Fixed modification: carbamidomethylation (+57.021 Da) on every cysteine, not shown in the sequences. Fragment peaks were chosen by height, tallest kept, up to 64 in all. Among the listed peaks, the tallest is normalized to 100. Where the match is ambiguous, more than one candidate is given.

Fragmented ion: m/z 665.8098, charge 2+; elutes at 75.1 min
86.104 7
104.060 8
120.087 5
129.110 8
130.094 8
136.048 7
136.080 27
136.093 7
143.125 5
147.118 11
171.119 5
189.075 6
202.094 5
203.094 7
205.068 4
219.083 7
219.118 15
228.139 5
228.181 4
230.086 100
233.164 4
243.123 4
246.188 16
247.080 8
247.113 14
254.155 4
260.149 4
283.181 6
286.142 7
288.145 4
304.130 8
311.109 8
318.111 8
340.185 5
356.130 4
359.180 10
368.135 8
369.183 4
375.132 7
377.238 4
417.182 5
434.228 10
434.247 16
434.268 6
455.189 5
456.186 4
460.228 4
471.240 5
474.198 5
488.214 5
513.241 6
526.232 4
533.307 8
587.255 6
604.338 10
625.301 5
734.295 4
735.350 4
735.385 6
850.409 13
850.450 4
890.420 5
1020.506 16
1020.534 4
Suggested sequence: YM[Oxidation]GIDMAVGMVK - 99%
Modified residues: oxidation on M2
Calculated monoisotopic mass: 1329.6131 Da
Mass error: -6.0 ppm
Explained intensity: 36%
Backbone bonds with an ion: 10 of 11
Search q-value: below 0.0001
Protein match: Fructose-bisphosphate aldolase (fba, P56109)
Identified fragments:
147.118 y1
246.188 y2
377.238 y3
434.247 y4
533.307 y5
604.338 y6
735.385 y7
850.409 y8
1020.534 y10
311.109 b2
368.135 b3
417.182 y8-NH3²⁺
247.113 b2-CH4SO
304.130 b3-CH4SO
890.420 b9-CH4SO
136.080 a1
228.139 internal AVG
286.142 internal GID
288.145 internal VGM
318.111 internal DMA
359.180 internal MAVG

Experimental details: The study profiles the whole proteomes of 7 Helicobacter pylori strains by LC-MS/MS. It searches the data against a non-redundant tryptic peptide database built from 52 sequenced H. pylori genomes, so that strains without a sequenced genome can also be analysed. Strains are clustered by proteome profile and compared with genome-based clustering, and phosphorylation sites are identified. Recorded for this sample: organism: Helicobacter pylori. Cleaved with trypsin.